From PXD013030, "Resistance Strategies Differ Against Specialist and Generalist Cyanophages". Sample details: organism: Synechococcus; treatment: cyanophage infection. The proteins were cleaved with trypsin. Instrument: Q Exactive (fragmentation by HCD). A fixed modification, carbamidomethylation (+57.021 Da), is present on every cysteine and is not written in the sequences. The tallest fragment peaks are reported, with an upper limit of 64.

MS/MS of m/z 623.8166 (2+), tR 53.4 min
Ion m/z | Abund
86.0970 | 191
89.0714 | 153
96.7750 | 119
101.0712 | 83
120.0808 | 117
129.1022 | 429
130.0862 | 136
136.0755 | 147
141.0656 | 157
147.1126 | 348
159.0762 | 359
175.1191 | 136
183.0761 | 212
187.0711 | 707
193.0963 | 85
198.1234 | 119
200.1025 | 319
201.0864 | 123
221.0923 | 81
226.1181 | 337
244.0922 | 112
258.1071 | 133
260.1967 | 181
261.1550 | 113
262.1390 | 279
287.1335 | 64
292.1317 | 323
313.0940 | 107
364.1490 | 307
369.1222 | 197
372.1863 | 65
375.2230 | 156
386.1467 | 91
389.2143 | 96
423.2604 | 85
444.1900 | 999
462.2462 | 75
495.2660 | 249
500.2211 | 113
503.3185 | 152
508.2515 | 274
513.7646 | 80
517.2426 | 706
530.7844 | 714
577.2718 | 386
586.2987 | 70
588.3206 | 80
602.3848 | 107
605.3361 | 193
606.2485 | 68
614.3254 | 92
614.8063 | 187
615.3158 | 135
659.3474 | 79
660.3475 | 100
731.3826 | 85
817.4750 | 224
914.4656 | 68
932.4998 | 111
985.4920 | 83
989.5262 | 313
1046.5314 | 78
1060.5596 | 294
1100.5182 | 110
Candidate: GEAGDSQVKIDK
P(correct): 99%
Also possible: none
Modified residues: none; Molecular formula: C51H87N15O21; Calculated mass: 1245.6201 Da; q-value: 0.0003; Order not shown by the fragments: G1-E2, S6-Q7
Matched peaks:
147.1126,y1
262.1390,y2
375.2230,y3
503.3185,y4
602.3848,y5
817.4750,y7
932.4998,y8
989.5262,y9
495.2660,y9^2
1060.5596,y10
530.7844,y10^2
187.0711,b2
258.1071,b3
985.4920,b10
1100.5182,b11
129.1022,y1-18
130.0862,y1-17
586.2987,y11-18^2
159.0762,a2
614.8063,precursor-18^2
244.0922,internal AGD
86.0970,L/I immonium
101.0712,Q immonium